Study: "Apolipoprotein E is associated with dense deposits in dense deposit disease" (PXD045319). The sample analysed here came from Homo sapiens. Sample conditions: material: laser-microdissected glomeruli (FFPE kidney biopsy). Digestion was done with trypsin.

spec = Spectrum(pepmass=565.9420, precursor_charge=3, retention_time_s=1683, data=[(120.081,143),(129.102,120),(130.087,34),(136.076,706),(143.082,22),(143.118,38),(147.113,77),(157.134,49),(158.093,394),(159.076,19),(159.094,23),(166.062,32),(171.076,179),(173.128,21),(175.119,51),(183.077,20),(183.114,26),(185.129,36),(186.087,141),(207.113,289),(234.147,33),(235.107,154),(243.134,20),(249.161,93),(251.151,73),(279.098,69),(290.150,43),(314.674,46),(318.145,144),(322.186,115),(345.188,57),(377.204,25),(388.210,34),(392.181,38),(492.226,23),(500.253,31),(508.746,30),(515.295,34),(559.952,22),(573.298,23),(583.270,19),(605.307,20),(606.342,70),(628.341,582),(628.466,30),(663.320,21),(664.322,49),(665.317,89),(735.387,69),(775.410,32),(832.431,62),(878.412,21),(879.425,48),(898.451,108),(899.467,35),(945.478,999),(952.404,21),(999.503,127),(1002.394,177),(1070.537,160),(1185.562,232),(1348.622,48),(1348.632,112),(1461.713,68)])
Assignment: YALYDATYETKE(me)SK
P(correct): 75%
Alternative assignments: YALYDATYETK(me)ESK (15%)
Localization is not certain.
Measured neutral mass: 1694.804 Da
Annotation (top candidate): 136.076 [imm. Y]; 207.113 [a2+]; 1185.562 [y10+]; 1070.537 [y9+]; 235.107 [b2+]; 999.503 [y8+]; 129.102 [y1-H2O+]; 898.451 [y7+]; 147.113 [y1+]; 606.342 [y5+]; 735.387 [y6+]; 1461.713 [y12+]; 1348.622 [y11+]; 392.181 [internal LYD]; 130.087 [y1-NH3+]; 234.147 [y2+]; 500.253 [y8++]; 377.204 [y3+]